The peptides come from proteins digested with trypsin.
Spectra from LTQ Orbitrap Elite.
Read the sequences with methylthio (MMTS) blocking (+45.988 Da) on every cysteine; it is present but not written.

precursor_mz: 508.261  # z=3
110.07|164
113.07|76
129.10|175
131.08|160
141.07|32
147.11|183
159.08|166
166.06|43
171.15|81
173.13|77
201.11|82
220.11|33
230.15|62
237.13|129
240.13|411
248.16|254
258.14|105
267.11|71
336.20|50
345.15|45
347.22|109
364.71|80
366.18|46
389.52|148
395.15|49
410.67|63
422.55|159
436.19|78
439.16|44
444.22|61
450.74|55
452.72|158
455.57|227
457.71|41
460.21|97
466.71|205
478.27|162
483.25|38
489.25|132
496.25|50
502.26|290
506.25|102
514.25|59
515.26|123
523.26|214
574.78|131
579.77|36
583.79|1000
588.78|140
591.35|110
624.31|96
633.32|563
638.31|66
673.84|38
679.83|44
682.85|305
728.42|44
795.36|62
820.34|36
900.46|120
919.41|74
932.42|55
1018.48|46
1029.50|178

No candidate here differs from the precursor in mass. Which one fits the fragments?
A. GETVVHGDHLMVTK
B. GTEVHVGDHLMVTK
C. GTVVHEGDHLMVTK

C: GTVVHEGDHLMVTK. Matching the b and y ions to the spectrum gives 15 for A, 17 for B and 21 for C.

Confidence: high
Ion assignments:
| m/z | ion |
|---|---|
| 583.79 | y10^2 |
| 633.32 | y11^2 |
| 240.13 | b3-18 |
| 682.85 | y12^2 |
| 502.26 | prec-18^3 |
| 248.16 | y2 |
| 455.57 | y12^3 |
| 523.26 | b10^2 |
| 466.71 | b9^2 |
| 147.11 | y1 |
| 1029.50 | y9 |
| 129.10 | y1-18 |
| 159.08 | b2 |
| 110.07 | imm. H |
| 478.27 | y4 |
| 131.08 | a2 |
| 422.55 | y11^3 |
| 588.78 | b11^2 |
| 489.25 | y13^3 |
| 574.78 | y10-18^2 |
| 237.13 | int(VH) |
| 515.26 | y9^2 |
| 900.46 | y8 |
| 591.35 | y5 |
| 258.14 | b3 |
| 506.25 | y9-18^2 |
| 624.31 | y11-18^2 |
| 364.71 | y6^2 |
| 267.11 | int(HE) |
| 638.31 | b12^2 |
| 230.15 | a3 |
| 795.36 | b8 |
| 514.25 | b10-18^2 |
| 932.42 | b9 |
| 450.74 | y8^2 |
| 336.20 | int(VVH) |
| 366.18 | int(VHE) |
| 728.42 | y6 |
| 679.83 | b13-18^2 |
| 439.16 | int(HEGD) |
| 457.71 | b9-18^2 |
| 673.84 | y12-18^2 |
| 579.77 | b11-18^2 |
| 141.07 | b2-18 |